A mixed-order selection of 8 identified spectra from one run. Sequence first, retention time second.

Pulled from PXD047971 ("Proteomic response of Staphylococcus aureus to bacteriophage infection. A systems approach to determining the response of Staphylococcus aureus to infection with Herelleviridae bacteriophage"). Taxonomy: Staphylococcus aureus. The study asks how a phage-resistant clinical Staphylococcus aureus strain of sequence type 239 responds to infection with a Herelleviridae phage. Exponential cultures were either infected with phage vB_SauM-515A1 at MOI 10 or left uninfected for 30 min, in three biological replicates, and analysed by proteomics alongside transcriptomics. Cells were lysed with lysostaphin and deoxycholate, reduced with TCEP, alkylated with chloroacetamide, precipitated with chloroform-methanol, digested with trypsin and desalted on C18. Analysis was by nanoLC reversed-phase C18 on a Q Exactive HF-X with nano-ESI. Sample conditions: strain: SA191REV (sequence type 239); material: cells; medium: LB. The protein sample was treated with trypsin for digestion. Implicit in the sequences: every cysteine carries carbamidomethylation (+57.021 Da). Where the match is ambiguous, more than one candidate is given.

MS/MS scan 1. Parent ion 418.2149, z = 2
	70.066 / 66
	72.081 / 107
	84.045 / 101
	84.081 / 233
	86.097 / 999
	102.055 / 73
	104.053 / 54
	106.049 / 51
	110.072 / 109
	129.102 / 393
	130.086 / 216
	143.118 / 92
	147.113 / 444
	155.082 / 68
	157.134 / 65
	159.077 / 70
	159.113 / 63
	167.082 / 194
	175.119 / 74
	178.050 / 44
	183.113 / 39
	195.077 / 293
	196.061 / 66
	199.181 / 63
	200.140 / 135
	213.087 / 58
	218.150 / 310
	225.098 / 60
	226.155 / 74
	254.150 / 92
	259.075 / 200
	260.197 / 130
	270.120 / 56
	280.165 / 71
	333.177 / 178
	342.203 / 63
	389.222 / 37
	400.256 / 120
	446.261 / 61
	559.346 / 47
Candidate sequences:
- EM(+15.99)LIDAK (prob. 99%)
Peak assignments:
	70.066 / 66 unknown
	72.081 / 107 unknown
	84.045 / 101 imm(E-H2O)
	84.081 / 233 imm(K-NH3)
	86.097 / 999 imm(L/I)
	102.055 / 73 a(1)
	104.053 / 54 imm(M)
	106.049 / 51 unknown
	110.072 / 109 unknown
	129.102 / 393 y(1)-H2O
	130.086 / 216 y(1)-NH3
	143.118 / 92 unknown
	147.113 / 444 y(1)
	155.082 / 68 unknown
	157.134 / 65 unknown
	159.077 / 70 unknown
	159.113 / 63 unknown
	167.082 / 194 unknown
	175.119 / 74 unknown
	178.050 / 44 unknown
	183.113 / 39 unknown
	195.077 / 293 unknown
	196.061 / 66 unknown
	199.181 / 63 unknown
	200.140 / 135 y(2)-H2O
	213.087 / 58 b(2)-CH4SO
	218.150 / 310 y(2)
	225.098 / 60 unknown
	226.155 / 74 unknown
	254.150 / 92 unknown
	259.075 / 200 b(2)-H2O
	260.197 / 130 unknown
	270.120 / 56 unknown
	280.165 / 71 unknown
	333.177 / 178 y(3)
	342.203 / 63 internal-LID
	389.222 / 37 unknown
	400.256 / 120 unknown
	446.261 / 61 y(4)
	559.346 / 47 y(5)
RT (min): 44.4

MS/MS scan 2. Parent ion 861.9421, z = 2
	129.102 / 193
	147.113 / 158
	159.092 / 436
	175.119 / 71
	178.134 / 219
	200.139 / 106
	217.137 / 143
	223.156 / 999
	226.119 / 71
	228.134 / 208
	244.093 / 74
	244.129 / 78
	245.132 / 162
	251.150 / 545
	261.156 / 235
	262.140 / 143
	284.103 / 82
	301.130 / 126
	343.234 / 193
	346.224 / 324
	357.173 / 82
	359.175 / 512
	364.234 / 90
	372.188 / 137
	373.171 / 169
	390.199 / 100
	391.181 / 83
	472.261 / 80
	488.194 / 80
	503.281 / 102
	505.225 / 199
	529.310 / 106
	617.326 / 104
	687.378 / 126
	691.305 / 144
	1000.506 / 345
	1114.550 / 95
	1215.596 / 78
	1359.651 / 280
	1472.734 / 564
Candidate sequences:
- HIIGSTNPSEASPGSIR (prob. 99%)
Peak assignments:
	129.102 / 193 unknown
	147.113 / 158 unknown
	159.092 / 436 unknown
	175.119 / 71 y(1)
	178.134 / 219 unknown
	200.139 / 106 unknown
	217.137 / 143 unknown
	223.156 / 999 a(2)
	226.119 / 71 unknown
	228.134 / 208 unknown
	244.093 / 74 unknown
	244.129 / 78 unknown
	245.132 / 162 unknown
	251.150 / 545 b(2)
	261.156 / 235 unknown
	262.140 / 143 unknown
	284.103 / 82 unknown
	301.130 / 126 unknown
	343.234 / 193 unknown
	346.224 / 324 b(3)-H2O
	357.173 / 82 unknown
	359.175 / 512 unknown
	364.234 / 90 b(3)
	372.188 / 137 unknown
	373.171 / 169 unknown
	390.199 / 100 unknown
	391.181 / 83 unknown
	472.261 / 80 unknown
	488.194 / 80 unknown
	503.281 / 102 unknown
	505.225 / 199 unknown
	529.310 / 106 y(5)
	617.326 / 104 unknown
	687.378 / 126 y(7)
	691.305 / 144 unknown
	1000.506 / 345 y(10)
	1114.550 / 95 y(11)
	1215.596 / 78 y(12)
	1359.651 / 280 y(14)
	1472.734 / 564 y(15)
RT (min): 51.0

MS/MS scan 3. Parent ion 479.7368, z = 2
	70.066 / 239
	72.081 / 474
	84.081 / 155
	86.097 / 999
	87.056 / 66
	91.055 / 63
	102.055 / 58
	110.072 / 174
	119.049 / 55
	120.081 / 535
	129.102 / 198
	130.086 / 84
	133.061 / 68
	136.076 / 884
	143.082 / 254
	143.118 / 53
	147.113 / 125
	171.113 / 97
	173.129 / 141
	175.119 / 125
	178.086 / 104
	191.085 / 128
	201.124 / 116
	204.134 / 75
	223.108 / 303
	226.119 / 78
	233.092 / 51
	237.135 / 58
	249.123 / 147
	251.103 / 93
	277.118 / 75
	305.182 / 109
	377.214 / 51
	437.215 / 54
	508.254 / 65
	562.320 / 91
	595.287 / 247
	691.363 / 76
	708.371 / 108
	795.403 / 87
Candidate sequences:
- YSISMTTR (prob. 99%)
Peak assignments:
	70.066 / 239 unknown
	72.081 / 474 unknown
	84.081 / 155 unknown
	86.097 / 999 imm(L/I)
	87.056 / 66 unknown
	91.055 / 63 unknown
	102.055 / 58 unknown
	110.072 / 174 unknown
	119.049 / 55 unknown
	120.081 / 535 unknown
	129.102 / 198 unknown
	130.086 / 84 unknown
	133.061 / 68 unknown
	136.076 / 884 imm(Y)
	143.082 / 254 unknown
	143.118 / 53 unknown
	147.113 / 125 unknown
	171.113 / 97 unknown
	173.129 / 141 internal-SI-CO
	175.119 / 125 y(1)
	178.086 / 104 unknown
	191.085 / 128 unknown
	201.124 / 116 internal-SI
	204.134 / 75 unknown
	223.108 / 303 a(2)
	226.119 / 78 unknown
	233.092 / 51 b(2)-H2O
	237.135 / 58 unknown
	249.123 / 147 unknown
	251.103 / 93 b(2)
	277.118 / 75 unknown
	305.182 / 109 unknown
	377.214 / 51 y(3)
	437.215 / 54 unknown
	508.254 / 65 y(4)
	562.320 / 91 unknown
	595.287 / 247 y(5)
	691.363 / 76 unknown
	708.371 / 108 y(6)
	795.403 / 87 y(7)
RT (min): 54.2

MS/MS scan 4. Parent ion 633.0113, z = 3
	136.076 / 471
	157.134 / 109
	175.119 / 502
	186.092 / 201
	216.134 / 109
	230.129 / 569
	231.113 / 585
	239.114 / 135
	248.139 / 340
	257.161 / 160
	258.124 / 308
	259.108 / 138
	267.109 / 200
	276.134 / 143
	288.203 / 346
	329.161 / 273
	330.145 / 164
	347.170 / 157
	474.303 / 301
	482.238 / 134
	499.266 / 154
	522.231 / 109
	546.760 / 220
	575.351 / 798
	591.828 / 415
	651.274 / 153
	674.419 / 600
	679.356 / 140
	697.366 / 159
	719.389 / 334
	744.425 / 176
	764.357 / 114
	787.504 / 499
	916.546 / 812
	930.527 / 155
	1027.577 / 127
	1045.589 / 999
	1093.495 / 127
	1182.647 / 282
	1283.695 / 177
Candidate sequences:
- QFALGPTHEELVTSIVR (prob. 99%)
Peak assignments:
	136.076 / 471 unknown
	157.134 / 109 unknown
	175.119 / 502 y(1)
	186.092 / 201 unknown
	216.134 / 109 unknown
	230.129 / 569 unknown
	231.113 / 585 unknown
	239.114 / 135 internal-TH
	248.139 / 340 a(2)
	257.161 / 160 y(2)-NH3
	258.124 / 308 b(2)-H2O
	259.108 / 138 b(2)-NH3
	267.109 / 200 internal-HE
	276.134 / 143 b(2)
	288.203 / 346 unknown
	329.161 / 273 b(3)-H2O
	330.145 / 164 b(3)-NH3
	347.170 / 157 b(3)
	474.303 / 301 y(4)
	482.238 / 134 b(9)-H2O 2+
	499.266 / 154 b(5)-H2O
	522.231 / 109 unknown
	546.760 / 220 b(10)-H2O 2+
	575.351 / 798 y(5)
	591.828 / 415 y(10) 2+
	651.274 / 153 unknown
	674.419 / 600 y(6)
	679.356 / 140 unknown
	697.366 / 159 b(7)-H2O
	719.389 / 334 y(13) 2+
	744.425 / 176 unknown
	764.357 / 114 unknown
	787.504 / 499 y(7)
	916.546 / 812 y(8)
	930.527 / 155 unknown
	1027.577 / 127 y(9)-H2O
	1045.589 / 999 y(9)
	1093.495 / 127 b(10)-NH3
	1182.647 / 282 y(10)
	1283.695 / 177 y(11)
RT (min): 83.4

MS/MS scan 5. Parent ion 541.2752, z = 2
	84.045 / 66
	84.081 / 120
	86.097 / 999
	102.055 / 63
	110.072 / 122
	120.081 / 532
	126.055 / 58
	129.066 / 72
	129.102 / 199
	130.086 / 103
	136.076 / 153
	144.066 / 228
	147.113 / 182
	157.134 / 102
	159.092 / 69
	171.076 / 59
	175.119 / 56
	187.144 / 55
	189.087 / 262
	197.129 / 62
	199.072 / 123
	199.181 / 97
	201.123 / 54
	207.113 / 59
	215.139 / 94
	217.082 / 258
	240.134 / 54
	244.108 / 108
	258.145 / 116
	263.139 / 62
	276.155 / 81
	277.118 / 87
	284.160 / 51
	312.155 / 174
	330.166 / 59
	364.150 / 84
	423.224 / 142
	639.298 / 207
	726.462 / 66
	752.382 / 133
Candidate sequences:
- DTIISEFEK (prob. 99%)
Peak assignments:
	84.045 / 66 imm(E-H2O)
	84.081 / 120 imm(K-NH3)
	86.097 / 999 imm(L/I)
	102.055 / 63 imm(E)
	110.072 / 122 unknown
	120.081 / 532 imm(F)
	126.055 / 58 unknown
	129.066 / 72 unknown
	129.102 / 199 y(1)-H2O
	130.086 / 103 y(1)-NH3
	136.076 / 153 unknown
	144.066 / 228 unknown
	147.113 / 182 y(1)
	157.134 / 102 unknown
	159.092 / 69 unknown
	171.076 / 59 unknown
	175.119 / 56 unknown
	187.144 / 55 internal-TI-CO
	189.087 / 262 a(2)
	197.129 / 62 internal-TI-H2O
	199.072 / 123 b(2)-H2O
	199.181 / 97 unknown
	201.123 / 54 internal-IS
	207.113 / 59 unknown
	215.139 / 94 internal-TI
	217.082 / 258 b(2)
	240.134 / 54 unknown
	244.108 / 108 unknown
	258.145 / 116 y(2)-H2O
	263.139 / 62 unknown
	276.155 / 81 y(2)
	277.118 / 87 internal-EF
	284.160 / 51 unknown
	312.155 / 174 b(3)-H2O
	330.166 / 59 b(3)
	364.150 / 84 internal-SEF
	423.224 / 142 y(3)
	639.298 / 207 y(5)
	726.462 / 66 unknown
	752.382 / 133 y(6)
RT (min): 78.3

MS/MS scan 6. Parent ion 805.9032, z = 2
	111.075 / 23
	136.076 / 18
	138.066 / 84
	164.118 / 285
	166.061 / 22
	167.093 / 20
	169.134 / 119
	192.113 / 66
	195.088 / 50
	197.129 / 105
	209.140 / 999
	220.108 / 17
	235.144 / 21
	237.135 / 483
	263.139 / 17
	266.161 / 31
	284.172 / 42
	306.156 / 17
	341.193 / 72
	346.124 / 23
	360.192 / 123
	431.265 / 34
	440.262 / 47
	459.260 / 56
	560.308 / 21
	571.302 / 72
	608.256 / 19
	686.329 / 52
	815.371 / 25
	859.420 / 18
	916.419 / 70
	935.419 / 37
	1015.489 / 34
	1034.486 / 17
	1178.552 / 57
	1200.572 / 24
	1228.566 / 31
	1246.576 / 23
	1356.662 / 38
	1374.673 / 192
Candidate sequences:
- HVPVYVTEDMVGHK (prob. 99%)
Peak assignments:
	111.075 / 23 unknown
	136.076 / 18 imm(Y)
	138.066 / 84 unknown
	164.118 / 285 unknown
	166.061 / 22 unknown
	167.093 / 20 internal-GH-CO
	169.134 / 119 internal-VP-CO
	192.113 / 66 unknown
	195.088 / 50 internal-GH
	197.129 / 105 internal-VP
	209.140 / 999 a(2)
	220.108 / 17 unknown
	235.144 / 21 internal-VY-CO
	237.135 / 483 b(2)
	263.139 / 17 internal-VY
	266.161 / 31 y(2)-H2O
	284.172 / 42 y(2)
	306.156 / 17 unknown
	341.193 / 72 y(3)
	346.124 / 23 internal-TED
	360.192 / 123 internal-PVY
	431.265 / 34 unknown
	440.262 / 47 y(4)
	459.260 / 56 internal-VPVY
	560.308 / 21 internal-PVYVT
	571.302 / 72 y(5)
	608.256 / 19 unknown
	686.329 / 52 y(6)
	815.371 / 25 y(7)
	859.420 / 18 unknown
	916.419 / 70 y(8)
	935.419 / 37 unknown
	1015.489 / 34 y(9)
	1034.486 / 17 unknown
	1178.552 / 57 y(10)
	1200.572 / 24 unknown
	1228.566 / 31 unknown
	1246.576 / 23 unknown
	1356.662 / 38 y(12)-H2O
	1374.673 / 192 y(12)
RT (min): 56.9

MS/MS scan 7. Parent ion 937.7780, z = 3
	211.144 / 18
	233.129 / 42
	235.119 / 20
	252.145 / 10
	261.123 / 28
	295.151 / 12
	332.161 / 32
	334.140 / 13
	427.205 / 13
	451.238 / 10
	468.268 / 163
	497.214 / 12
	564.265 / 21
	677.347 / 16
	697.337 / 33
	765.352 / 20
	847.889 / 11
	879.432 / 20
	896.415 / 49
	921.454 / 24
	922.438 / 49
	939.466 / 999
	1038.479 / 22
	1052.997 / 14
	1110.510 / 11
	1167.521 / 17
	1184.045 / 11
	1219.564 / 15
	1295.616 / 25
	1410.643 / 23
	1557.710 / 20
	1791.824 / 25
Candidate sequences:
- LPYAFDALEPHFDKETMEIHHDR (prob. 99%)
Peak assignments:
	211.144 / 18 b(2)
	233.129 / 42 unknown
	235.119 / 20 unknown
	252.145 / 10 unknown
	261.123 / 28 unknown
	295.151 / 12 unknown
	332.161 / 32 unknown
	334.140 / 13 unknown
	427.205 / 13 y(3)
	451.238 / 10 unknown
	468.268 / 163 unknown
	497.214 / 12 unknown
	564.265 / 21 y(4)
	677.347 / 16 y(5)
	697.337 / 33 unknown
	765.352 / 20 unknown
	847.889 / 11 y(13) 2+
	879.432 / 20 unknown
	896.415 / 49 y(14) 2+
	921.454 / 24 unknown
	922.438 / 49 unknown
	939.466 / 999 unknown
	1038.479 / 22 y(8)
	1052.997 / 14 y(17) 2+
	1110.510 / 11 y(18) 2+
	1167.521 / 17 y(9)
	1184.045 / 11 y(19) 2+
	1219.564 / 15 y(20) 2+
	1295.616 / 25 y(10)
	1410.643 / 23 y(11)
	1557.710 / 20 y(12)
	1791.824 / 25 y(14)
RT (min): 80.3

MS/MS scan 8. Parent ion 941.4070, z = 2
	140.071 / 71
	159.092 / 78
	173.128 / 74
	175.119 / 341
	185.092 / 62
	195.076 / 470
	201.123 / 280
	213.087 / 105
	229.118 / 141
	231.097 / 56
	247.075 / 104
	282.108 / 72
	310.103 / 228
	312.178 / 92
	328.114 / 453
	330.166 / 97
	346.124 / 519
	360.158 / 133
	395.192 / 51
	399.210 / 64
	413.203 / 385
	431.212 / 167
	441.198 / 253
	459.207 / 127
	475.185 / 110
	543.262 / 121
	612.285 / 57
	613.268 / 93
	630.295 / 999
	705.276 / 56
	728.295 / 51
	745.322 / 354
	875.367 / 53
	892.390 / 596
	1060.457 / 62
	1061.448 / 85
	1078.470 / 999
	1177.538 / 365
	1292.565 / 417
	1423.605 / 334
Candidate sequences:
- ETDIMDVWFDSGSSHR (prob. 99%)
Peak assignments:
	140.071 / 71 unknown
	159.092 / 78 imm(W)
	173.128 / 74 unknown
	175.119 / 341 y(1)
	185.092 / 62 unknown
	195.076 / 470 unknown
	201.123 / 280 internal-DI-CO
	213.087 / 105 b(2)-H2O
	229.118 / 141 internal-DI
	231.097 / 56 b(2)
	247.075 / 104 internal-MD
	282.108 / 72 unknown
	310.103 / 228 unknown
	312.178 / 92 y(2)
	328.114 / 453 b(3)-H2O
	330.166 / 97 internal-TDI
	346.124 / 519 b(3)
	360.158 / 133 internal-DIM
	395.192 / 51 unknown
	399.210 / 64 y(3)
	413.203 / 385 unknown
	431.212 / 167 a(4)
	441.198 / 253 b(4)-H2O
	459.207 / 127 b(4)
	475.185 / 110 internal-DIMD
	543.262 / 121 y(5)
	612.285 / 57 y(6)-H2O
	613.268 / 93 y(6)-NH3
	630.295 / 999 y(6)
	705.276 / 56 b(6)
	728.295 / 51 y(7)-NH3
	745.322 / 354 y(7)
	875.367 / 53 y(8)-NH3
	892.390 / 596 y(8)
	1060.457 / 62 y(9)-H2O
	1061.448 / 85 y(9)-NH3
	1078.470 / 999 y(9)
	1177.538 / 365 y(10)
	1292.565 / 417 y(11)
	1423.605 / 334 y(12)
RT (min): 92.6